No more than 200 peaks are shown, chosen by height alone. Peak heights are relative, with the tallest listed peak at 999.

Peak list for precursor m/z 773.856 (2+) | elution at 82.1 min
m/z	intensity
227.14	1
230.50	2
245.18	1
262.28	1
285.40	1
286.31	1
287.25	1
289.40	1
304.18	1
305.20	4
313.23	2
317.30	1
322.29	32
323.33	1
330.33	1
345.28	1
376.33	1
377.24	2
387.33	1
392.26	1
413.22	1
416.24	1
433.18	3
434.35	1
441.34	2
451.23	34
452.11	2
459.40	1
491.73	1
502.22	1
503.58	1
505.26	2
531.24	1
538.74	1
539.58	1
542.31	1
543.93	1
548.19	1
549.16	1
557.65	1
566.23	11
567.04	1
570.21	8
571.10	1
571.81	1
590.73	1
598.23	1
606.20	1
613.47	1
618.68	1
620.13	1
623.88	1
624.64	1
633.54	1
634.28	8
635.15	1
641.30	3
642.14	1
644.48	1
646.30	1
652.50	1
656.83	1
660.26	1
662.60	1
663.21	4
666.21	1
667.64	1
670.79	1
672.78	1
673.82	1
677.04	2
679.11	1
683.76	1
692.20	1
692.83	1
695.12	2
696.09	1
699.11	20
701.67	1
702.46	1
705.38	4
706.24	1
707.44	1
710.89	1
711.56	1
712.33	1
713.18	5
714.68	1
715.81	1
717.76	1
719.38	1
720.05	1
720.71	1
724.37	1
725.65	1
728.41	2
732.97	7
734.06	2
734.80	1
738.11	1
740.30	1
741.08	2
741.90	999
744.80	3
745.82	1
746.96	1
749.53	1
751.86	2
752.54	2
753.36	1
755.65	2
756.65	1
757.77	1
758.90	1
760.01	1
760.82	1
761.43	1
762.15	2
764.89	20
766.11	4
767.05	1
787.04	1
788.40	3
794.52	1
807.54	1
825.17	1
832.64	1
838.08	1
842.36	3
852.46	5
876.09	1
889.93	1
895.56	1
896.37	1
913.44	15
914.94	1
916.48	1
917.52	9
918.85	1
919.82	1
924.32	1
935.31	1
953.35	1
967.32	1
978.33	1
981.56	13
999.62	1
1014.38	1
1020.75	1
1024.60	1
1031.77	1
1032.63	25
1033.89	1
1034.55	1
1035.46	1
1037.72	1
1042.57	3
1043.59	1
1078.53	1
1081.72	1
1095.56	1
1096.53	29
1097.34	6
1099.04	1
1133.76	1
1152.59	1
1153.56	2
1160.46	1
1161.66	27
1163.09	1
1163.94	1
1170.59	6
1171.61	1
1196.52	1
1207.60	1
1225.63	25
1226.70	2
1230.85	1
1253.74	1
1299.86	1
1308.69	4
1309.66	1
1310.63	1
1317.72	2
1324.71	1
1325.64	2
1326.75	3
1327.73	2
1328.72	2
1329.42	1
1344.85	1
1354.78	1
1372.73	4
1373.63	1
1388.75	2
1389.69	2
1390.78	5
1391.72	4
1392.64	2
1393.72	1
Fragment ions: 322.29: y2 +FR | 451.23: y3 +E | 1096.53: b7 | 1225.63: b8 +E | 764.89: parent-H2O++ | 452.11: y3 isotope | 1097.34: b7 isotope | 1226.70: b8 isotope
Putative peptide: [TMT6plex]-M[Oxidation]QEAFEDEFR
Estimated probability: 90%
PTMs: a TMT 6/10/11-plex tag on the N-terminus and oxidation on M1
Calculated mass: 1545.6972 Da
Bond coverage: 2 of 9
From protein: Alpha-actinin A (PAPYR_10900, A0ABQ8U4V7)
Location: 464-473
Species: Paratrimastix pyriformis
Order not fixed by the main ion series: M1-D7, F9-R10

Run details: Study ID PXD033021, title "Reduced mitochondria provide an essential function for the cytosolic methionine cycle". Organism(s): Paratrimastix pyriformis. Recorded for this sample: material: cells; tmt channels: differential centrifugation subcellular fractions (LOPIT). Peptides were generated by digestion with trypsin. Mass spectrometer Orbitrap Fusion, fragmentation CID. Fragment m/z values are accurate only to about 0.5.